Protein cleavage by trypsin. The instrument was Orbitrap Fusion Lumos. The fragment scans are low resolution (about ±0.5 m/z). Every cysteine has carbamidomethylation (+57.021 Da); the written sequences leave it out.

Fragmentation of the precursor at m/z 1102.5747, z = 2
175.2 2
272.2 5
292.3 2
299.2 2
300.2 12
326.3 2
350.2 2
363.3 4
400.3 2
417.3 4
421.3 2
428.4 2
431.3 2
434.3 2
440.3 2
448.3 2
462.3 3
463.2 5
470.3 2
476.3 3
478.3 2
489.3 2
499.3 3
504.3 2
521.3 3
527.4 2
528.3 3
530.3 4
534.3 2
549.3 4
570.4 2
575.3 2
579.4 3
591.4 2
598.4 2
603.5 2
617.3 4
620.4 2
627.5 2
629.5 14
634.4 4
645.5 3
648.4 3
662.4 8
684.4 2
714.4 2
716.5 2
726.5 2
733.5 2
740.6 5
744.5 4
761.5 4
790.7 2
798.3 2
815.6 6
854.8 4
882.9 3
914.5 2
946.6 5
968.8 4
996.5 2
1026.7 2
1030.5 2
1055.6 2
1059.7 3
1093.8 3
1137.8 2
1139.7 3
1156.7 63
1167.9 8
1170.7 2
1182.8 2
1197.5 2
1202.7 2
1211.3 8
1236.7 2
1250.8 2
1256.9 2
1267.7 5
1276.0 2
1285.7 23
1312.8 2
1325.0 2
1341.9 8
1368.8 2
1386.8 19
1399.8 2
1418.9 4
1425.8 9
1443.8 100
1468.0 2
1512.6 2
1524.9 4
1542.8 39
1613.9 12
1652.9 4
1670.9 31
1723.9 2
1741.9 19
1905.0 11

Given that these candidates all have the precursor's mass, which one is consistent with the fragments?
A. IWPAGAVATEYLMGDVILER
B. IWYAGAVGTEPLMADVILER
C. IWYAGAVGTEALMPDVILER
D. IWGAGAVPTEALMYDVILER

IWYAGAVGTEPLMADVILER, candidate B. Matches among the b and y ions: 8 for A, 23 for B, 20 for C and 9 for D.

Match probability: 99%
Labelled peaks: 1443.8 y13; 1156.7 y10; 1542.8 y14; 1670.9 y16; 1285.7 y11; 1386.8 y12; 1741.9 y17; 629.5 y5; 300.2 b2; 1613.9 y15; 1905.0 y18; 1425.8 y13-H2O; 662.4 b6; 815.6 y7; 463.2 b3; 1267.7 y11-H2O; 272.2 a2; 946.6 y8; 761.5 b7; 417.3 y3; 1524.9 y14-H2O; 1652.9 y16-H2O; 530.3 y4; 634.4 a6; 744.5 y6; 1093.8 precursor-H2O++; 1139.7 y10-NH3; 1059.7 y9; 175.2 y1; 1723.9 y17-H2O; 591.4 b5; 534.3 b4; 1030.5 b10-H2O; 1368.8 y12-H2O